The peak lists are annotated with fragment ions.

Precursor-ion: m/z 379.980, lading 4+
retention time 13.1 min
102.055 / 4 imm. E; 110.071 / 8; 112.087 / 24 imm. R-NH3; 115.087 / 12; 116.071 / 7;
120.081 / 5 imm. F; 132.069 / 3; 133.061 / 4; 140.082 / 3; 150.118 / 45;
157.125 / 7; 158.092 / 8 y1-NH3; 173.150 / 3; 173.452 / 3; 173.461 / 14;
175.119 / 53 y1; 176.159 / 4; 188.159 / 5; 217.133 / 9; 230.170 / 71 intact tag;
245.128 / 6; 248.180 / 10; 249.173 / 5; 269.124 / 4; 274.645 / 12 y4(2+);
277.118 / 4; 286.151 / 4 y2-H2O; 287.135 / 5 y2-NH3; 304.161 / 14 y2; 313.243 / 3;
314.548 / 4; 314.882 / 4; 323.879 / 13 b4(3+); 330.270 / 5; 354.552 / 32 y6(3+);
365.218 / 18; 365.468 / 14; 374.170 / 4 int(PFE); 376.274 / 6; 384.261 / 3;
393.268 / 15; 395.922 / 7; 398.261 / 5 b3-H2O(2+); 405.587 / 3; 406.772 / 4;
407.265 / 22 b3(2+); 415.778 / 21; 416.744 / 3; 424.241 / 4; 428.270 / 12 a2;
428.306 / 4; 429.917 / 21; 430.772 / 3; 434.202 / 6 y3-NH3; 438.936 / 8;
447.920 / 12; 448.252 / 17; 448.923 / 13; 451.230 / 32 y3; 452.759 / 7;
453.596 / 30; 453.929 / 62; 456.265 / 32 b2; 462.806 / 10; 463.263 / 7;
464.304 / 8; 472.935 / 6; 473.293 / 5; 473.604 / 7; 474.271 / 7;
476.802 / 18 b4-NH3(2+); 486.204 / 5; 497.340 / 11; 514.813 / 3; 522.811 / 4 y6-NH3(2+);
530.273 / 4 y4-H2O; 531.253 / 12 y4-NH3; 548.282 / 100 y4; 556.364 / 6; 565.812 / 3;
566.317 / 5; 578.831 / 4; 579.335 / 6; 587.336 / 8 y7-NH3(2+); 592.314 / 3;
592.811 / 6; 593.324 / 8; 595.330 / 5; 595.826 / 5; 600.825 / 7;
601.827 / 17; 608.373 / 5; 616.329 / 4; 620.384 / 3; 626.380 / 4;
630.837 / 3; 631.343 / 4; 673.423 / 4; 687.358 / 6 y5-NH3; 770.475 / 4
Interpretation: [TMT6plex]-PEK[TMT6plex]RPFER 0.99
Mods: a TMT 6/10/11-plex tag on the N-terminus and a TMT 6/10/11-plex tag on K3
Monoisotopic mass: 1515.8927 Da
Intensity explained: 45%
Bonds covered: 6 of 7
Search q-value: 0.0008
Precursor neutral mass: 1515.891 Da
Order not shown by the fragments: P1-E2

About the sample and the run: The sample comes from Homo sapiens. Sample conditions: material: sperm from semen; clinical group: normal. Enzyme: trypsin. The spectra come from Orbitrap Fusion, and fragmentation was by HCD.